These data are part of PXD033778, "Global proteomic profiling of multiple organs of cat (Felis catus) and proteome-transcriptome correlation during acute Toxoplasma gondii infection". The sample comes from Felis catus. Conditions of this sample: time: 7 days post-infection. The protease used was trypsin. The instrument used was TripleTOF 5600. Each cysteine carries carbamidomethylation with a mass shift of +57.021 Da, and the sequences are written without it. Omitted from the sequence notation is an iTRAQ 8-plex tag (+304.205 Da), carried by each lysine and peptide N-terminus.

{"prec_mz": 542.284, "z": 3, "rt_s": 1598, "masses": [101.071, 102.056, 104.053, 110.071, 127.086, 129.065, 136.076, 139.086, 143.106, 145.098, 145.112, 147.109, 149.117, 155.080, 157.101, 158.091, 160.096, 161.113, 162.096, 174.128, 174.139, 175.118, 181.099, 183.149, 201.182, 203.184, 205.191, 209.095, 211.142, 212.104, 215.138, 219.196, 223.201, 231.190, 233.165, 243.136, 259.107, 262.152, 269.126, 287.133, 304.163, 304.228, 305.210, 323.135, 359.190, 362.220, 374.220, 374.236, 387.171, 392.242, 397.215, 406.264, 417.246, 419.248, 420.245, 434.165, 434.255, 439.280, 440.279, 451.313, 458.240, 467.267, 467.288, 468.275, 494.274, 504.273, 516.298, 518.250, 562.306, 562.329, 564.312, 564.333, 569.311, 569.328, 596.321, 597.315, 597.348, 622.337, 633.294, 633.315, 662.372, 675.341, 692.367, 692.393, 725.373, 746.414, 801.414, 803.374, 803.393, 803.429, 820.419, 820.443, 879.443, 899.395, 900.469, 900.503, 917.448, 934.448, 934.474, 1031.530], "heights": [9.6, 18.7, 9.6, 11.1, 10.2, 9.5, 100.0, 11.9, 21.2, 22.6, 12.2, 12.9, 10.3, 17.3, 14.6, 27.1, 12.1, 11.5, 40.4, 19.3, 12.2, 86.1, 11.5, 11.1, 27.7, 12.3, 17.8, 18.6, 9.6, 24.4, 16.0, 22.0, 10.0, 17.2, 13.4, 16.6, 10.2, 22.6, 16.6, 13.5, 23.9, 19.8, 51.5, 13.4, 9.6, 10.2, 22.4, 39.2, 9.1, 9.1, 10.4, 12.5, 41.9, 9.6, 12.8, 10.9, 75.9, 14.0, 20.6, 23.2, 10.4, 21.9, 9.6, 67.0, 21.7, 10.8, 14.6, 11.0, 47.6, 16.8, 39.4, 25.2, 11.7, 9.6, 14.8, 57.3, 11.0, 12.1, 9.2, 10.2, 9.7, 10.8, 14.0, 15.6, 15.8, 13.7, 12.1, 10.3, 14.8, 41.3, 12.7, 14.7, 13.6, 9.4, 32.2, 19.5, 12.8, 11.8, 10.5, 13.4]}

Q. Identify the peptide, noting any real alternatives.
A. EQYPGIEIESR (confident)

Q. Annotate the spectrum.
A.
y(1)	175.118
y(2)	262.152
y(4)	504.273
y(5)	633.315
y(6)	746.414
y(7)	803.429
y(8)	900.469
b(1)	434.255
b(2)	562.306
b(3)	725.373
b(5)	879.443
y(1)-NH3	158.091
a(1)	406.264
Imm-Q	101.071
Imm-E	102.056
Imm-Y	136.076
cleaved tag	305.210

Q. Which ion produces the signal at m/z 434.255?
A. The ion observed at m/z 434.255 is b(1). It represents the first residue (E), charge 1+.

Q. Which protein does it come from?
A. Migration and invasion enhancer 1 (MIEN1, A0ABI7Z7D0), residues 48 to 58.